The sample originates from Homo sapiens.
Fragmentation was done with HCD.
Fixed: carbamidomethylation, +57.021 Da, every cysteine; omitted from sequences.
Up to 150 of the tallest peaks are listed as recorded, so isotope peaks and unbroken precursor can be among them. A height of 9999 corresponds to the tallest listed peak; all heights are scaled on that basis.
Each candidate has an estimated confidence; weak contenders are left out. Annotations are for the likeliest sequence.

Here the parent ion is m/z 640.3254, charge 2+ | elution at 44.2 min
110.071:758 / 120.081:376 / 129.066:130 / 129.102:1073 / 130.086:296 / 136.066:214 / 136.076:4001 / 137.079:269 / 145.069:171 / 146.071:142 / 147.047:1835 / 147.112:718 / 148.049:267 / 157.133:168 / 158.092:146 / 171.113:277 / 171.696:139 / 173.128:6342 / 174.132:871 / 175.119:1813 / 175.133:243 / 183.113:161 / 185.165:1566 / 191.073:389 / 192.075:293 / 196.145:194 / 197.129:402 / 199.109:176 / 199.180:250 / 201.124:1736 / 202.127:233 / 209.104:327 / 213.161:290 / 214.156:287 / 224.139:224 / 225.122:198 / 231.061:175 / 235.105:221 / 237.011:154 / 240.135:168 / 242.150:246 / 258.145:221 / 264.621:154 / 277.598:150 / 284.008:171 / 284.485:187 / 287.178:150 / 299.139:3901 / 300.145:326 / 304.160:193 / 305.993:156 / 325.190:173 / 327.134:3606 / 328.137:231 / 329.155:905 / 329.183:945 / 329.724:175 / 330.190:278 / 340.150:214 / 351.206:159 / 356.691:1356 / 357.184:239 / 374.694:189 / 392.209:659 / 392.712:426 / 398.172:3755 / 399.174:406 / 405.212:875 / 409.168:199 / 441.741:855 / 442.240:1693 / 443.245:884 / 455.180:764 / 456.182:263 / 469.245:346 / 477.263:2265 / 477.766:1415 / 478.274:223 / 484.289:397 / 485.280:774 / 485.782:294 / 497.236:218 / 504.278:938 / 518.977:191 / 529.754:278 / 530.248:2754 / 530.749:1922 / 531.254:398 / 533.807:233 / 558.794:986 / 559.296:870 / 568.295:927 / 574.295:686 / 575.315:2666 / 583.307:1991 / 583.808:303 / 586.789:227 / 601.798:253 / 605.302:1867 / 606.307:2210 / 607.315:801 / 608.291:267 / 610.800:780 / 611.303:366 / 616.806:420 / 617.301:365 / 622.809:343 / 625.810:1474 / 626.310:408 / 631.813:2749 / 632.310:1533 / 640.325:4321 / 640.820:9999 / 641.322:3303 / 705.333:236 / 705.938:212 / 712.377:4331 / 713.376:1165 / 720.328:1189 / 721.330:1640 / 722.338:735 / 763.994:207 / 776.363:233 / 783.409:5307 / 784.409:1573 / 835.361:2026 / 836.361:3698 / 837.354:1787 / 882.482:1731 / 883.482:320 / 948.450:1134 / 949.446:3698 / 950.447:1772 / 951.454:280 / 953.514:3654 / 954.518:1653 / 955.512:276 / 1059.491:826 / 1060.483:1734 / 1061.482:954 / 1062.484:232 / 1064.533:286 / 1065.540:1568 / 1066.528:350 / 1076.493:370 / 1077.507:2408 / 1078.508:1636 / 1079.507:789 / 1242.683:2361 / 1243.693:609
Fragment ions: 110.071 [H immonium] | 136.076 [Y immonium] | 137.079 [Y immonium isotope] | 158.092 [y(1)-NH3] | 171.113 [int(AV)] | 173.128 [int(VT-CO)] | 174.132 [int(VT-CO) isotope] | 175.119 [y(1)] | 175.133 [int(VT-CO) 2nd isotope] | 183.113 [int(VT-H2O)] | 201.124 [int(VT)] | 202.127 [int(VT) isotope] | 209.104 [int(AH)] | 242.150 [int(AVA)] | 299.139 [a(2)] | 300.145 [a(2) isotope] | 304.160 [y(2)] | 327.134 [b(2)] | 328.137 [b(2) isotope] | 356.691 [y(6) 2+] | 392.209 [y(7) 2+] | 392.712 [y(7) 2+ isotope] | 398.172 [b(3)] | 399.174 [b(3) isotope] | 405.212 [y(3)] | 441.741 [y(8) 2+] | 469.245 [a(4)] | 477.263 [y(9) 2+] | 477.766 [y(9) 2+ isotope] | 497.236 [b(4)] | 504.278 [y(4)] | 558.794 [y(10) 2+] | 559.296 [y(10) 2+ isotope] | 575.315 [y(5)] | 631.813 [precursor-NH3 2+] | 632.310 [precursor-NH3 2+ isotope] | 640.325 [precursor 2+] | 705.333 [b(6)] | 712.377 [y(6)] | 713.376 [y(6) isotope] | 776.363 [b(7)] | 783.409 [y(7)] | 784.409 [y(7) isotope] | 882.482 [y(8)] | 883.482 [y(8) isotope] | 953.514 [y(9)] | 954.518 [y(9) isotope]
Best hit: YYAVAHAVTER (near certain)
Mods: none; Matched intensity: 46%; Source protein: SWI/SNF-related matrix-associated actin-dependent regulator of chromatin subfamily A member 4 (SMARCA4, P51532); Location: 731-741; Observed mass: 1278.636 Da; Stretches of unproven order: none